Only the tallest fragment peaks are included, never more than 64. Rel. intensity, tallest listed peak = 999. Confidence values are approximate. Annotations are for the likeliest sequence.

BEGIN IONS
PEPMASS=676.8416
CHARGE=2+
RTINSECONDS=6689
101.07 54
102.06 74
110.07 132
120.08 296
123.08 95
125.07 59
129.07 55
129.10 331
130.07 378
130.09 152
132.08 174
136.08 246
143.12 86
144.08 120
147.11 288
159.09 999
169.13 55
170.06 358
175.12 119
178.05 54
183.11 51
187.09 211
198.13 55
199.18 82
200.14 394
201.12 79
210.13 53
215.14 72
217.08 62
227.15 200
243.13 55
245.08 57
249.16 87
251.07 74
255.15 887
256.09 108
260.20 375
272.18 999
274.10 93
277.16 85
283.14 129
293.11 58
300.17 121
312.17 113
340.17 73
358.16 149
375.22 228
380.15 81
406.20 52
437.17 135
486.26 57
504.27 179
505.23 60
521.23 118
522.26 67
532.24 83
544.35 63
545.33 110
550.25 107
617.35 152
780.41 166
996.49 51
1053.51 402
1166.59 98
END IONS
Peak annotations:
ion	m/z
y1+ +K	147.11
y2+ +L	260.20
y3+ +D	375.22
y4+ +E	504.27
y5+ +L	617.35
y6+ +Y	780.41
y8+ +TD	996.49
y9+ +G	1053.51
y10+ +L	1166.59
b2+ +WL	300.17
y1-H2O+	129.10
y1-NH3+	130.09
y4-H2O+	486.26
a2+	272.18
LE-CO internal	215.14
TD internal	217.08
LE internal	243.13
ED internal	245.08
YL-CO internal	249.16
GTD-H2O internal	256.09
GTD internal	274.10
YL internal	277.16
LED internal	358.16
TDY internal	380.15
YLE internal	406.20
GTDY internal	437.17
DYLE internal	521.23
imm. E	102.06
imm. Y	136.08
imm. W	159.09
Best match: WLGTDYLEDLK [0.99]
Mods: none
Elemental formula: C63H93N13O20
Share of listed intensity explained: 55%
Measured neutral mass: 1351.669 Da

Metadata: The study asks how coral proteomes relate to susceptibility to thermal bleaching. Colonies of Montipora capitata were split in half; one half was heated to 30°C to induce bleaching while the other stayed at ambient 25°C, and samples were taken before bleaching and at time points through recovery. Sample conditions: organism: Montipora capitata; material: coral tissue and skeletal matrix. Protein cleavage by trypsin. The instrument in this experiment was Q Exactive; ions were fragmented by HCD.